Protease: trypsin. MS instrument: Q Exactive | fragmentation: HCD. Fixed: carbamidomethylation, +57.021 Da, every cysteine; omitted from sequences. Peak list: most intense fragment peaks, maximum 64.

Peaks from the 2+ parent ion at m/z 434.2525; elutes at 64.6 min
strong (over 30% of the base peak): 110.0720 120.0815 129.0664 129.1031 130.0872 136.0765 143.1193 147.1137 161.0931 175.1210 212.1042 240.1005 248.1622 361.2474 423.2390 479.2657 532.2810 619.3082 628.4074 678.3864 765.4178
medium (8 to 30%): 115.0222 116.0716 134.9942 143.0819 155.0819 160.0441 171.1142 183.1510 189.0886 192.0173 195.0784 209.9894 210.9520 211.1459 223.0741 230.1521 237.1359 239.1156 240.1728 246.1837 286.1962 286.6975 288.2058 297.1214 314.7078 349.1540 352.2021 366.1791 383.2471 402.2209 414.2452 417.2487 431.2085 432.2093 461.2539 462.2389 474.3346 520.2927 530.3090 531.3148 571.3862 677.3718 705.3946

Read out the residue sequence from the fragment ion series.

The neutral mass is 866.490 Da for the 2+ precursor at m/z 434.2525.

y-ion series, C-terminus onward, starting at 19.018 (water plus a proton):
y1 147.1137: +128.0959 = K
y2 248.1622: +101.0485 = T
y3 361.2474: +113.0852 = L/I
y4 474.3346: +113.0872 = L/I
y5 571.3862: +97.0516 = P
y6 628.4074: +57.0212 = G
The gap from the last y ion to the whole peptide (MH+) is 239.09, which corresponds to residues not identified by this step

b-ion ladder, read starting at the N-terminus, from a single proton (1.007):
b(n) 240.1005: +239.0932 = residues not identified by this step
b(n) 297.1214: +57.0209 = G

What the steps support is <239.0932>GPLLTK; they leave the rest open. Mass does not tell L from I, so L stands for either.

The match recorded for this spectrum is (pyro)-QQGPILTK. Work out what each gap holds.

Gap 239.0932 -> (pyro)-QQ (239.091)
Calculated mass 866.486 Da; observed 866.490 Da.

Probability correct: 99%
Assigned peaks: 628.4074 y6; 248.1622 y2; 361.2474 y3; 147.1137 y1; 129.1031 y1-18; 130.0872 y1-17; 240.1005 b2; 212.1042 a2; 571.3862 y5; 297.1214 b3; 474.3346 y4; 223.0741 b2-17; 286.1962 y5^2; 230.1521 y2-18; 314.7078 y6^2
Looks chimeric with: THLAPYSDELR/3 at m/z 434.56, with 175.1210 y1; 239.1156 b2; 288.2058 y2; 352.2021 b3; 417.2487 y3; 423.2390 b4; 520.2927 b5; 619.3082 y5